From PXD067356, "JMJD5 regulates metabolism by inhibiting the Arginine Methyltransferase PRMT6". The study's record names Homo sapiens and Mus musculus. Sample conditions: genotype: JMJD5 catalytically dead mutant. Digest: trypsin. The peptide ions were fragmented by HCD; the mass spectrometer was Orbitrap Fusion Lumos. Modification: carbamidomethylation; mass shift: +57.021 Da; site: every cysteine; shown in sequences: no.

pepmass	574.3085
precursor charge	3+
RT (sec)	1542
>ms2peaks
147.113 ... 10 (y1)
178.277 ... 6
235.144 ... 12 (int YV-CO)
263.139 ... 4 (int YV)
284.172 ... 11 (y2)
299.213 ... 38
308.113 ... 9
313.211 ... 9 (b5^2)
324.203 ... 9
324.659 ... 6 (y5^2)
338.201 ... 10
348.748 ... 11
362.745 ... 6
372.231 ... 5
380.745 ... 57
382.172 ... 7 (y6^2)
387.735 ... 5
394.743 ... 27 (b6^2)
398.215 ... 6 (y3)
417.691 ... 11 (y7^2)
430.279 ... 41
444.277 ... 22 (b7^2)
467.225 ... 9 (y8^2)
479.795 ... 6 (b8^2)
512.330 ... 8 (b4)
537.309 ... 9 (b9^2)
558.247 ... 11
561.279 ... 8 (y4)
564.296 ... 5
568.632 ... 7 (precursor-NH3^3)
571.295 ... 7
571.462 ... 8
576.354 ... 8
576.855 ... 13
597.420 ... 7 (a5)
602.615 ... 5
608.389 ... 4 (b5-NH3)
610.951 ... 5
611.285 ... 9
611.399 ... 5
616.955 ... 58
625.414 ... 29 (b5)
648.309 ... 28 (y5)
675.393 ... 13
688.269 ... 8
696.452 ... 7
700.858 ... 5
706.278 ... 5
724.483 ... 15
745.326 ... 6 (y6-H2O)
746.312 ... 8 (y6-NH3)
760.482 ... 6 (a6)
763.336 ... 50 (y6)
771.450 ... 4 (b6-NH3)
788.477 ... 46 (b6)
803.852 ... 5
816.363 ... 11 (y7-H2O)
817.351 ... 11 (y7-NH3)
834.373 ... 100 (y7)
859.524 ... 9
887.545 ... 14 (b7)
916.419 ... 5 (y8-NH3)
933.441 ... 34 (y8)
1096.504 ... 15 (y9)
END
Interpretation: KRNLLYVADSYNHK [99%]
Modified residues: none
Molecular formula: C77H121N23O22
Theoretical neutral mass: 1719.9057 Da
Precursor error: -1.2 ppm
Share of listed intensity explained: 58%
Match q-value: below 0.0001
Measured neutral mass: 1719.904 Da
Residues the ladder does not order: K1-L4